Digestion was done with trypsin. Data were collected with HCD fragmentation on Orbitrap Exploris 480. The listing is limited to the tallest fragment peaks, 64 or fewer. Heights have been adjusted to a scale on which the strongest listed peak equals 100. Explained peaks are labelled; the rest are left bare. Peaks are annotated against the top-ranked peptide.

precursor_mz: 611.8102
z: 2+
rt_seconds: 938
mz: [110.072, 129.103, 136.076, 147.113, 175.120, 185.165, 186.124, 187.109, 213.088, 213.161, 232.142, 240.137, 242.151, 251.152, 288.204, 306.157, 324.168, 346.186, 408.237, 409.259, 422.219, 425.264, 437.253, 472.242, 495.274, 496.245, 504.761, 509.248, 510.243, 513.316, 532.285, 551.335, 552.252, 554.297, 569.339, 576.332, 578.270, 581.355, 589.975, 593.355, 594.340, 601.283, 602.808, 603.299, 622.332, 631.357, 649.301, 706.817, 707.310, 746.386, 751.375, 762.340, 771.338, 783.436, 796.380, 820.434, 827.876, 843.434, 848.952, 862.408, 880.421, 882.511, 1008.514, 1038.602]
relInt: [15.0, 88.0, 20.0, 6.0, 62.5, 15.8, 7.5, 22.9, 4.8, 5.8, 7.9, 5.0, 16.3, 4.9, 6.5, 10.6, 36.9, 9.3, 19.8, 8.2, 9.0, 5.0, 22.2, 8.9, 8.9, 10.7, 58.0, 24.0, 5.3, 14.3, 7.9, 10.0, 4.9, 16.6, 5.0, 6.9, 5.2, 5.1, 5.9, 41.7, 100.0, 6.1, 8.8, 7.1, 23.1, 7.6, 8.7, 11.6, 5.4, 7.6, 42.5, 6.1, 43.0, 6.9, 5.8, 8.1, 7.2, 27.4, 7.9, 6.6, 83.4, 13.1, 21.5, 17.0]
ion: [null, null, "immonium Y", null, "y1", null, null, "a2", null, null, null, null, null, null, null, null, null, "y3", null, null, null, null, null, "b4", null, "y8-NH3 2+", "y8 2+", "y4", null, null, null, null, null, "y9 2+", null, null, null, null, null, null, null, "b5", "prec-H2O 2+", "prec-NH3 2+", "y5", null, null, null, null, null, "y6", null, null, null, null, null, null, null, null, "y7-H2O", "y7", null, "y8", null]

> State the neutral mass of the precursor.
1221.606 Da = 2 × (m/z − 1.00728).

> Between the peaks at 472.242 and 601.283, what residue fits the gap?
Taking the difference yields 129.041, in agreement with glutamate (E), residue mass 129.043.

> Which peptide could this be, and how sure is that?
DVKEEIYGNR
Conf.: 0.99

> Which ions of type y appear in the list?
y1, y3, y4, y5, y6, y7, y8 and y9.

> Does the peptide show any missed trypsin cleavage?
1 missed, following K3.